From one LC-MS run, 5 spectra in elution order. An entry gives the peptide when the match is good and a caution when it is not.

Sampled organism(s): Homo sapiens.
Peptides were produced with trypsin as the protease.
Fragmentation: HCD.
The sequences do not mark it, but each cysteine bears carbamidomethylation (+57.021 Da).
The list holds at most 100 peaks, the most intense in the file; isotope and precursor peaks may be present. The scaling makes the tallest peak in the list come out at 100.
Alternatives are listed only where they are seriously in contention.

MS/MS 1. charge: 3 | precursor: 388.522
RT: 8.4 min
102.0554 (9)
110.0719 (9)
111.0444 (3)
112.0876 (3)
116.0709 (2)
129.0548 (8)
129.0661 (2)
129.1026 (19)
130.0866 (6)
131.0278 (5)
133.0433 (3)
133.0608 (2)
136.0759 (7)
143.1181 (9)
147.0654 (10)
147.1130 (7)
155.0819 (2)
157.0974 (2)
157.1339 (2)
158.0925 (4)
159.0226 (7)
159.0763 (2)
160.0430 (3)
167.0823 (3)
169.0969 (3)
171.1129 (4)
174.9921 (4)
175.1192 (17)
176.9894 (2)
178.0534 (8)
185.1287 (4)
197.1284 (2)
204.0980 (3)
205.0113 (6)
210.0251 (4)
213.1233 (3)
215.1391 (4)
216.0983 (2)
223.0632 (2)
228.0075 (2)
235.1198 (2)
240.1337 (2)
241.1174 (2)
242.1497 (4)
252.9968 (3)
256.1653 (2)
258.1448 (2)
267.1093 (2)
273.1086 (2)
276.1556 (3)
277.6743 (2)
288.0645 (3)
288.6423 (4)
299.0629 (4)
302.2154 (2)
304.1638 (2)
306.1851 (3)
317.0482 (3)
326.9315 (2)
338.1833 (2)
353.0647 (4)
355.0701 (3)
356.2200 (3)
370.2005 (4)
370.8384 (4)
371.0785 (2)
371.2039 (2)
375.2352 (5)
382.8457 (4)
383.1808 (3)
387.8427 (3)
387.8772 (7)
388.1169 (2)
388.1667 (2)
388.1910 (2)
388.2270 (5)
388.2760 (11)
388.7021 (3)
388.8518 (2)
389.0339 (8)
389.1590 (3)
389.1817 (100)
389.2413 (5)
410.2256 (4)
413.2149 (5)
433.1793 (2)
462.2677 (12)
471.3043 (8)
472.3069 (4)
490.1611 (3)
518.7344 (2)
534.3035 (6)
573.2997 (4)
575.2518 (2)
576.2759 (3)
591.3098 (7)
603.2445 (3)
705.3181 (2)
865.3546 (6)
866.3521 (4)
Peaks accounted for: [(147.1130, "y1+"), (276.1556, "y2+"), (413.2149, "y3+"), (576.2759, "y4+"), (288.6423, "y4++"), (705.3181, "y5+"), (865.3546, "y6+"), (433.1793, "y6++"), (129.1026, "y1-H2O+"), (130.0866, "y1-NH3+"), (258.1448, "y2-H2O+"), (169.0969, "b2-NH3+"), (382.8457, "p-NH3+++"), (102.0554, "immonium E"), (110.0719, "immonium H"), (133.0433, "immonium C(cam)"), (136.0759, "immonium Y"), (383.1808, "p-NH3+++ isotope"), (866.3521, "y6+ isotope")]
Proposed peptide: KGICEYHEK
Match probability: 0.99

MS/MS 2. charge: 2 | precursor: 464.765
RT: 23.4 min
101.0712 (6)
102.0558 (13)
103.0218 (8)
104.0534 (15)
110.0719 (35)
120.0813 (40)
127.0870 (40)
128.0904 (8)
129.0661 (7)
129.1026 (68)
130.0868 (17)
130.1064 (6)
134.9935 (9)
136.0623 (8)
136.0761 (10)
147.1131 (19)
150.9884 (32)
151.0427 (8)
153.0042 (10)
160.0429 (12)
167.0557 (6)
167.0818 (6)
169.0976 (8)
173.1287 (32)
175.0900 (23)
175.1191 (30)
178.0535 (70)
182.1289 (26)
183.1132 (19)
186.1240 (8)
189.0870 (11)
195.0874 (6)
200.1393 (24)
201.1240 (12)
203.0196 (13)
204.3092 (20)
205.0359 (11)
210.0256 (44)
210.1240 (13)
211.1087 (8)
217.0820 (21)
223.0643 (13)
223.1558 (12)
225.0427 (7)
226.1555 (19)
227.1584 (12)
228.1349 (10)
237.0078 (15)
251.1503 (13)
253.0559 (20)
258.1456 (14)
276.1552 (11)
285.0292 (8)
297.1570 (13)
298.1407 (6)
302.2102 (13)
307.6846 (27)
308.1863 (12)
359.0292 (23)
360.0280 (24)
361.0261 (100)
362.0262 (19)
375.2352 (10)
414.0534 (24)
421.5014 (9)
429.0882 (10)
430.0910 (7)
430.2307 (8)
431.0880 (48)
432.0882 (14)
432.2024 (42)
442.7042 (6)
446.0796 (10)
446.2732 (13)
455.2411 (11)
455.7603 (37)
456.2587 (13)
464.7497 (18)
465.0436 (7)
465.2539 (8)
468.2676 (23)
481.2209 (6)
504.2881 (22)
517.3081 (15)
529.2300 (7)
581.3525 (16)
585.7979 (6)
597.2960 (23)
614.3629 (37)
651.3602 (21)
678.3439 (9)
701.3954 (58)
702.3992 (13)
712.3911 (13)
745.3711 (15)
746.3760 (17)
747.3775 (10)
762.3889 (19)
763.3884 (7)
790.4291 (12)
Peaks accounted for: [(175.1191, "y1+"), (375.2352, "y3+"), (446.2732, "y4+"), (517.3081, "y5+"), (614.3629, "y6+"), (307.6846, "y6++"), (701.3954, "y7+"), (228.1349, "b2+"), (210.1240, "b2-H2O+"), (211.1087, "b2-NH3+"), (297.1570, "b3-H2O+"), (298.1407, "b3-NH3+"), (101.0712, "a1+"), (200.1393, "a2+"), (455.7603, "p-H2O++"), (308.1863, "y6++ isotope"), (456.2587, "p-H2O++ isotope"), (702.3992, "y7+ isotope")]
Proposed peptide: QVSPAASLR
Match probability: 0.99

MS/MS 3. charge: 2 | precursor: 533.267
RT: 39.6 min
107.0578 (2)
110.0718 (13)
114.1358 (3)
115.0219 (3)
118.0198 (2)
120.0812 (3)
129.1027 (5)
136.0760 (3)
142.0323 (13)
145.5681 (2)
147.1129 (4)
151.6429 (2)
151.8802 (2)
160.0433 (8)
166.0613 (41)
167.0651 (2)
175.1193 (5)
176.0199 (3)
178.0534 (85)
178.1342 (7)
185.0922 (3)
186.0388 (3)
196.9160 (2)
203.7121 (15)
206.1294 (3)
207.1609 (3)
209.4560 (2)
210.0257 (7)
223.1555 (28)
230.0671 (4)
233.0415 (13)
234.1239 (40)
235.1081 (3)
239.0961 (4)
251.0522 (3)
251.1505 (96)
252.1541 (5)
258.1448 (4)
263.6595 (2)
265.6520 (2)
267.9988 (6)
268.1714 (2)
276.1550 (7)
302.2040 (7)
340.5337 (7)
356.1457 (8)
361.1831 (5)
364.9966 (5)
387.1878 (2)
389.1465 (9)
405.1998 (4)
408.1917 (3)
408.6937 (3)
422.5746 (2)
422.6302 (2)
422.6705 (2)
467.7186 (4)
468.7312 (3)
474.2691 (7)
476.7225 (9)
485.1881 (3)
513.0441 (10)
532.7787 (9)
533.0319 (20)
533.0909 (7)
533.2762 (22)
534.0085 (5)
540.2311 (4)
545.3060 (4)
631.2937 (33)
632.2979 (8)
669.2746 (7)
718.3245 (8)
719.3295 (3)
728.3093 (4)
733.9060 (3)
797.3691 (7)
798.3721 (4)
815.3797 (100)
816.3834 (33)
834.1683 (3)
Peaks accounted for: [(175.1193, "y1+"), (361.1831, "y3+"), (815.3797, "y7+"), (408.1917, "y7++"), (251.1505, "b2+"), (797.3691, "y7-H2O+"), (223.1555, "a2+"), (110.0718, "immonium H"), (252.1541, "b2+ isotope"), (408.6937, "y7++ isotope"), (798.3721, "y7-H2O+ isotope"), (816.3834, "y7+ isotope")]
Proposed peptide: HLGWNPDAR
Match probability: 0.50

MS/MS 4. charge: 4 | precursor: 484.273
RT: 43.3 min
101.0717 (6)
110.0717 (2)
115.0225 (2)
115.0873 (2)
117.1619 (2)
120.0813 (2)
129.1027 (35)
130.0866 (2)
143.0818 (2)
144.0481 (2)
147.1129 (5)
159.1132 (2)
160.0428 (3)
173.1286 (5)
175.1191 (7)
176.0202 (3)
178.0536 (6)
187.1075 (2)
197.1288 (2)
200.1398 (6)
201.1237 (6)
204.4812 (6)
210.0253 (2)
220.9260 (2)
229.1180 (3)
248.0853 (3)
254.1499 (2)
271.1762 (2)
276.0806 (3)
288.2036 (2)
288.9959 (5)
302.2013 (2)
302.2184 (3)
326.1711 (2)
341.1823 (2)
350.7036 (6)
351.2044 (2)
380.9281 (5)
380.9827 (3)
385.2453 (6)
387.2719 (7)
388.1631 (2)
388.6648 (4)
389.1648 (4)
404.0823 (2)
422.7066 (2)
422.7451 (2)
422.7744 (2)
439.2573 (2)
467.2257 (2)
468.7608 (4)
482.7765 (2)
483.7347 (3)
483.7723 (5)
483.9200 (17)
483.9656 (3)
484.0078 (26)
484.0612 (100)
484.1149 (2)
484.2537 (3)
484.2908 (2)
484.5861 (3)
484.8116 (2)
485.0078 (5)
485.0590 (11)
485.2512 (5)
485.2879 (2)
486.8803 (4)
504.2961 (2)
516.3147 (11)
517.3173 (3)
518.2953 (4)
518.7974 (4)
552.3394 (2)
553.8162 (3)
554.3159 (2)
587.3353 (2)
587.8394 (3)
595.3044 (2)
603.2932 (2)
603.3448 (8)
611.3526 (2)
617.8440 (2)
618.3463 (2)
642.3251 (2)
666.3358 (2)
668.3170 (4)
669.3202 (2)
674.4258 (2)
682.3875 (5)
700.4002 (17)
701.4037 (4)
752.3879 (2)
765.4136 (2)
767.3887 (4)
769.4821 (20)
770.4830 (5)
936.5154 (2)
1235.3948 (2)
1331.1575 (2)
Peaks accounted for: [(175.1191, "y1+"), (288.2036, "y2+"), (387.2719, "y3+"), (516.3147, "y4+"), (603.3448, "y5+"), (700.4002, "y6+"), (350.7036, "y6++"), (143.0818, "b2+"), (271.1762, "b3+"), (611.3526, "b6+"), (936.5154, "b9+"), (468.7608, "b9++"), (518.2953, "b10++"), (553.8162, "b11++"), (617.8440, "b12++"), (682.3875, "y6-H2O+"), (254.1499, "b3-NH3+"), (115.0873, "a2+"), (326.1711, "internal PVE"), (341.1823, "internal PKD"), (101.0717, "immonium Q"), (351.2044, "y6++ isotope"), (517.3173, "y4+ isotope"), (518.7974, "b10++ isotope"), (554.3159, "b11++ isotope"), (618.3463, "b12++ isotope"), (701.4037, "y6+ isotope")]
Proposed peptide: AAKPKDPVEVAQPSEVLR
Match probability: 0.99

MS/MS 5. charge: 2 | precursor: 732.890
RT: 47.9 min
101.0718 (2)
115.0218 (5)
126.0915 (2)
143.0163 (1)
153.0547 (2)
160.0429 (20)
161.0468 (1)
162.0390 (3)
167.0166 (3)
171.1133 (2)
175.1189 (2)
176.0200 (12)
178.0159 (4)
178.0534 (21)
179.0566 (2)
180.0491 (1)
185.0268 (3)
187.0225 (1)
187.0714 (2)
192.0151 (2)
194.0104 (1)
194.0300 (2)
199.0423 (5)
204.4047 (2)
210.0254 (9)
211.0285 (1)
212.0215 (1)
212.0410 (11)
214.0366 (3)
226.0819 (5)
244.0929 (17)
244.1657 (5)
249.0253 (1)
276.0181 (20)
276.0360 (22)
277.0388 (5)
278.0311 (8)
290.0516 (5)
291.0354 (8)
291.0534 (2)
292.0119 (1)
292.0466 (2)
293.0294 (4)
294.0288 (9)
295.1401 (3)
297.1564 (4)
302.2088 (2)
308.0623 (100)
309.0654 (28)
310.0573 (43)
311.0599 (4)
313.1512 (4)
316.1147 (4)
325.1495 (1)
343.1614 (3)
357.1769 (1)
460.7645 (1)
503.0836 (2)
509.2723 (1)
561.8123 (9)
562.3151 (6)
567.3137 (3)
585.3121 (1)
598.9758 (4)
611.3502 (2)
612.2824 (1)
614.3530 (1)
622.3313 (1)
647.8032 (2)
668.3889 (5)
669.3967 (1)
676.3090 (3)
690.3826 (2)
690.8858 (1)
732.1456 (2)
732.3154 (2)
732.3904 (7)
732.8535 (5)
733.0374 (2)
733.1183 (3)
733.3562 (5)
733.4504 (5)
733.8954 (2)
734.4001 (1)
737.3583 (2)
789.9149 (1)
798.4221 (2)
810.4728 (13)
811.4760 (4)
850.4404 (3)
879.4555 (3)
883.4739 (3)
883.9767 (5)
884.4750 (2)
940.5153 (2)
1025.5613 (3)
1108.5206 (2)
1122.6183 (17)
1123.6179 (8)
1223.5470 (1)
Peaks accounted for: [(244.1657, "y2+"), (614.3530, "y6+"), (810.4728, "y8+"), (1025.5613, "y10+"), (1122.6183, "y11+"), (561.8123, "y11++"), (611.3502, "y12++"), (244.0929, "b2+"), (343.1614, "b3+"), (1108.5206, "b11+"), (460.7645, "y9-H2O++"), (226.0819, "b2-H2O+"), (325.1495, "b3-H2O+"), (101.0718, "immonium Q"), (562.3151, "y11++ isotope"), (811.4760, "y8+ isotope"), (1123.6179, "y11+ isotope")]
Proposed peptide: ENVPSQPVGEALPK
Match probability: 0.99